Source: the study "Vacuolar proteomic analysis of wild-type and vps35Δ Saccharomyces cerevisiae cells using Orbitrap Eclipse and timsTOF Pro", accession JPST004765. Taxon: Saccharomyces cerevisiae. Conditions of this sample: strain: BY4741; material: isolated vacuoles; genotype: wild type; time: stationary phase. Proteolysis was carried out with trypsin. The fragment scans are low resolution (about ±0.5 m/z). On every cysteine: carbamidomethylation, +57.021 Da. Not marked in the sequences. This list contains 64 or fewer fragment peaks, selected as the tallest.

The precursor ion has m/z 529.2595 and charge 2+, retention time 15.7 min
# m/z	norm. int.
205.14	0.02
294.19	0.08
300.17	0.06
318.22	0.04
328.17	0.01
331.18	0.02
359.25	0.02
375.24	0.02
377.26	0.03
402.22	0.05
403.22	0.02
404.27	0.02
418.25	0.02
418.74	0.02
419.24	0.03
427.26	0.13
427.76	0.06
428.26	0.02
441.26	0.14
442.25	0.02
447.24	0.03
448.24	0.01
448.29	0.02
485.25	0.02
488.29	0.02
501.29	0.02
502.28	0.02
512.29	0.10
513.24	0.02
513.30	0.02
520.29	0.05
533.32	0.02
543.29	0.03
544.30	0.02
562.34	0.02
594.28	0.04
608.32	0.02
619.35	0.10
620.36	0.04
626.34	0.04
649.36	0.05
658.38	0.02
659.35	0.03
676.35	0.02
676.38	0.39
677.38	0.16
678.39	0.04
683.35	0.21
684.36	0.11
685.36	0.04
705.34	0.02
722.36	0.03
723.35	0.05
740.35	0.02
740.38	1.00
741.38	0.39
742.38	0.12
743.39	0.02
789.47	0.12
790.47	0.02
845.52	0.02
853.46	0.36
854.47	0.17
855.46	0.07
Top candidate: GFLGGNAFM(ox)K
Confidence in the match: confident
Formula: C48H72N12O13S | Theoretical neutral mass: 1056.5063 Da | Share of listed intensity explained: 62% | Bonds covered: 7 of 9 | Source protein: V-type proton ATPase subunit C (VMA5, P31412)
Peak annotations: 740.38 y7, 741.38 y7 M+1, 853.46 y8, 683.35 y6, 854.47 y8 M+1, 441.26 y3, 427.26 y8^2, 684.36 y6 M+1, 512.29 y4, 294.19 y2, 300.17 b3-H2O, 520.29 precursor-H2O^2, 723.35 y7-NH3, 626.34 y5, 318.22 b3, 722.36 y7-H2O, 404.27 a5, 513.24 y4 M+1, 608.32 y5-H2O, 375.24 b4, 442.25 y3 M+1